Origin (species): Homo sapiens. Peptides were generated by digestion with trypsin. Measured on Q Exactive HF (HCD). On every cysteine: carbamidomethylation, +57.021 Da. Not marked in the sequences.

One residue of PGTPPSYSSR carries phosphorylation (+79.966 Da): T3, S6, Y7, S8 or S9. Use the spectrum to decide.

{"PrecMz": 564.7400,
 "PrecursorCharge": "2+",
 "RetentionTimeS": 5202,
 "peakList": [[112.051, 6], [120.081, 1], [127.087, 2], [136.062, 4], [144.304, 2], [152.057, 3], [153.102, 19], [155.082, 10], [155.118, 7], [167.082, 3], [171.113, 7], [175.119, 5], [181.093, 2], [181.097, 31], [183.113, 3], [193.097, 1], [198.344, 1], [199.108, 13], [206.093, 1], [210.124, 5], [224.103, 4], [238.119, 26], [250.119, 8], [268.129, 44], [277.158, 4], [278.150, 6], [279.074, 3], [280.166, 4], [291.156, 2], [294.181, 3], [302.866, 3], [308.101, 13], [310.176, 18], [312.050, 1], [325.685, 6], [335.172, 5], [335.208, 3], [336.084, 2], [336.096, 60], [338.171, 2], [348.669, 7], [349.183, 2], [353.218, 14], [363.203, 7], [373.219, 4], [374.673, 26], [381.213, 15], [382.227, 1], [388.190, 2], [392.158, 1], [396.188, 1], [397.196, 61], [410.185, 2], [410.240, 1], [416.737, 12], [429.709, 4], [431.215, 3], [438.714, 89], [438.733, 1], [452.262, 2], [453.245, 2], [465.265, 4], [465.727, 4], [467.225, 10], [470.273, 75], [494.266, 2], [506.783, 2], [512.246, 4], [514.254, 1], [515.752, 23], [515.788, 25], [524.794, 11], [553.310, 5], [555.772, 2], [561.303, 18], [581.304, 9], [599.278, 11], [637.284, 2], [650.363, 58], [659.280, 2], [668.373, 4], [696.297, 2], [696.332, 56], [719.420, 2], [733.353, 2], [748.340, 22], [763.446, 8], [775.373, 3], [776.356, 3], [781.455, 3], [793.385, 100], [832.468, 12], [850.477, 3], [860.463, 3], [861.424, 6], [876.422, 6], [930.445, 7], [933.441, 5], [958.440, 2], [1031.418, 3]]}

The fragment evidence, b3 at 336.096, y7++ at 397.196 and y7 at 793.385, agrees with T3 but not with S6. The modification must be on T3, not on Y7, to fit b3 at 336.096, y7++ at 397.196 and y7 at 793.385. Take b3 at 336.096, y7++ at 397.196 and y7 at 793.385: this evidence fits T3 and not S8. The modification sits at T3, so the peptide is PGT[Phospho]PPSYSSR.

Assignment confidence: high
Explained peaks: a2 (127.087), b2 (155.082), y1 (175.119), b3-H3PO4 (238.119), int T[Phospho]P (279.074), a3 (308.101), b4-H3PO4 (335.172), b3 (336.096), y6++ (348.669), y3 (349.183), y7-H2O++ (388.190), y7++ (397.196), y8-H3PO4++ (438.714), y9-H3PO4++ (467.225), y4 (512.246), precursor-H3PO4++ (515.752), y5 (599.278), y6 (696.332), y7-H2O (775.373), y7-NH3 (776.356), y7 (793.385), y8-H3PO4 (876.422), y9-H3PO4 (933.441), y9 (1031.418)